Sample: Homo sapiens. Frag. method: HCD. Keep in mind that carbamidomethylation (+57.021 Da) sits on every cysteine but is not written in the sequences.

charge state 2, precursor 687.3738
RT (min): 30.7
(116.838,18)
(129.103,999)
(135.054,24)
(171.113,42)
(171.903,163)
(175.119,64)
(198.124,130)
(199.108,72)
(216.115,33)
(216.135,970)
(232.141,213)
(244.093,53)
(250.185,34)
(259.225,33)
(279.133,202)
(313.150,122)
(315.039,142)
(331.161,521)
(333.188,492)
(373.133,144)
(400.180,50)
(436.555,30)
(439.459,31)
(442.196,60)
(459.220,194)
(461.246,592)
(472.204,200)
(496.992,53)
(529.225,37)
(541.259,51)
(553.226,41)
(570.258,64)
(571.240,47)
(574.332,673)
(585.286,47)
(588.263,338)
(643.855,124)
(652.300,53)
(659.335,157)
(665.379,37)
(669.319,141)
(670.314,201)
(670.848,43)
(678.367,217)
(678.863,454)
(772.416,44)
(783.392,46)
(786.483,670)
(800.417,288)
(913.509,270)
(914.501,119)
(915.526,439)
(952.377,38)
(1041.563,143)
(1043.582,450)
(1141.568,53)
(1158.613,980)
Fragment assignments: [(175.119, "y1"), (198.124, "b2-18"), (199.108, "b2-17"), (216.135, "b2"), (232.141, "y2"), (244.093, "int. DQ"), (313.150, "b3-18"), (331.161, "b3"), (333.188, "y3"), (373.133, "int. DQE"), (442.196, "b4-17"), (459.220, "b4"), (461.246, "y4"), (472.204, "int. DQEV"), (570.258, "b5-18"), (571.240, "b5-17"), (574.332, "y5"), (588.263, "b5"), (643.855, "y11(2+)"), (669.319, "b6-18"), (678.367, "prec-18(2+)"), (678.863, "prec-17(2+)"), (772.416, "a7"), (783.392, "b7-17"), (786.483, "y7"), (800.417, "b7"), (915.526, "y8"), (1041.563, "b9"), (1043.582, "y9"), (1158.613, "y10")]
Best hit: SKDQEVLLQTGR, near certain, 99%
Modifications: none
Formula: C57H100N18O21
Calculated mass: 1372.7310 Da
Precursor mass error: +1.5 ppm
Intensity explained: 75%
Protein: Rap1 GTPase-GDP dissociation stimulator 1 (RAP1GDS1, P52306)
Protein's organism: Homo sapiens
Order not fixed by the main ion series: V6-L7